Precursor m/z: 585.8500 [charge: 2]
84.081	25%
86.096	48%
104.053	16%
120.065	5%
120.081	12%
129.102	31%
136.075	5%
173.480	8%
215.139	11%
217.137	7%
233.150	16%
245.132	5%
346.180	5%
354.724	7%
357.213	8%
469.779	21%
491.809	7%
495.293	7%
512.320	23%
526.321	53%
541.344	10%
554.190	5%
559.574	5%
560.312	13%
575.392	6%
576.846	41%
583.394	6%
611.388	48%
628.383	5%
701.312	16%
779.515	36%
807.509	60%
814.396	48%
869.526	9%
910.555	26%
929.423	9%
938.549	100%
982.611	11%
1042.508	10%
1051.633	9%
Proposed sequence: RLLEVPVMLT
Match confidence: 99%
Also possible: none
Modifications: none; Molecular formula: C53H95N13O14S; Precursor error: +1.1 ppm; Backbone bonds with an ion: 6 of 9; Residues whose order the peaks leave open: R1-E4
Peak identities: y1 at 120.065, y2 at 233.150, y5 at 560.312, b4 at 512.320, b5 at 611.388, b6++ at 354.724, b7 at 807.509, b8 at 938.549, b8++ at 469.779, b9 at 1051.633, b9++ at 526.321, y2-H2O at 215.139, y3-H2O at 346.180, b4-NH3 at 495.293, a5 at 583.394, a7 at 779.515, a8 at 910.555, p-H2O++ at 576.846, internal ML-CO at 217.137, internal ML at 245.132, imm. L/I at 86.096, imm. M at 104.053

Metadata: Origin (species): Homo sapiens. Sample details: run type: fraction series; strain: SK-N-MC expressing HLA-A*02:01; material: cells; health: Ewing sarcoma; treatment: interferon gamma; dose: 100 IU/mL; time: 24 h; extract: HLA class I peptides (bb7.2 immunoprecipitation); fraction: 1. No enzymatic digestion preceded the measurement of these peptides. Spectra were acquired by HCD fragmentation; the instrument was Orbitrap Fusion.